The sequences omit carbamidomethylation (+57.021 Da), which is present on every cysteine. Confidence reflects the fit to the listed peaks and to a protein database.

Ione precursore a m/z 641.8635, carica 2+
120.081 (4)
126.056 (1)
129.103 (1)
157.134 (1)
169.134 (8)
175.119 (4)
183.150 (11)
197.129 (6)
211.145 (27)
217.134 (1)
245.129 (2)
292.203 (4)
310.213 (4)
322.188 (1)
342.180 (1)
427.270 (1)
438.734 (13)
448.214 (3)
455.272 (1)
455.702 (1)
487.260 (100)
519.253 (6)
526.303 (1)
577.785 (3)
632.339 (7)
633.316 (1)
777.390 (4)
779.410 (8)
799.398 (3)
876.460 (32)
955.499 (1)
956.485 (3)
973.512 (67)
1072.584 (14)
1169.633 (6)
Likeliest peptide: IPVPPFIASGER (0.99)
Formula: C60H95N15O16
Order taken from the database: S9-E11
Annotated peaks:
  120.081 imm(F)
  169.134 internal PV-CO
  175.119 y1
  183.150 a2
  197.129 internal PV
  211.145 b2
  217.134 internal PF-CO
  245.129 internal PF
  292.203 b3-H2O
  310.213 b3
  342.180 internal PPF
  438.734 y8^2
  448.214 y4
  487.260 y9^2
  519.253 y5
  526.303 internal PPFIA
  632.339 y6
  779.410 y7
  876.460 y8
  955.499 y9-H2O
  956.485 y9-NH3
  973.512 y9
  1072.584 y10
  1169.633 y11

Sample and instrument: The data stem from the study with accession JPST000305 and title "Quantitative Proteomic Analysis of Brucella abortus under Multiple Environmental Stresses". The specimen is from Brucella abortus. Recorded for this sample: strain: 104-M; material: cells. Digestion: trypsin. The experiment used Q Exactive as its mass spectrometer.